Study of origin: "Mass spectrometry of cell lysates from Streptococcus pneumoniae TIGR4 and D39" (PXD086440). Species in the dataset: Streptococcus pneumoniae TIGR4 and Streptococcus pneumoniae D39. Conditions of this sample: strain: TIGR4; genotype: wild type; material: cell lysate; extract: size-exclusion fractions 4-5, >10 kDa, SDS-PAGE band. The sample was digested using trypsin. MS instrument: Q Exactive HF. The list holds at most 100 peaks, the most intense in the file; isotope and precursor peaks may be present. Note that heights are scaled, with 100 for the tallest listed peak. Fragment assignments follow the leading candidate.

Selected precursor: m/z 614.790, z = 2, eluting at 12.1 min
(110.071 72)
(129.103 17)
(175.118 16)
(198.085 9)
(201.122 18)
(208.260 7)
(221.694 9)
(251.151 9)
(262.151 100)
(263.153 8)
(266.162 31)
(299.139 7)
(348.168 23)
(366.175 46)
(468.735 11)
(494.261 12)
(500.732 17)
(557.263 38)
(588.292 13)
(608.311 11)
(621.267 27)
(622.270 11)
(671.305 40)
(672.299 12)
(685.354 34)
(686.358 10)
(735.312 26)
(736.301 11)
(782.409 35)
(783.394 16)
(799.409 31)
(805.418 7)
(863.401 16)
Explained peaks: y1 175.118, y2 262.151, y5 621.267, y6 735.312, y7 863.401, y8++ 500.732, b3 366.175, b5 608.311, y5-CH4SO 557.263, y6-CH4SO 671.305, y8-CH4SO++ 468.735, b3-H2O 348.168, a2 201.122, int. IH 251.151, int. HK 266.162, H immonium 110.071, y2 M+1 263.153, y5 M+1 622.270
Possible identities:
- DIHKNPM[Oxidation]DSR (0.99)
Chemical formula: C49H81N17O18S
Share of listed intensity explained: 69%
Measured neutral mass: 1227.565 Da
Order not shown by the fragments: D1-I2, P6-D8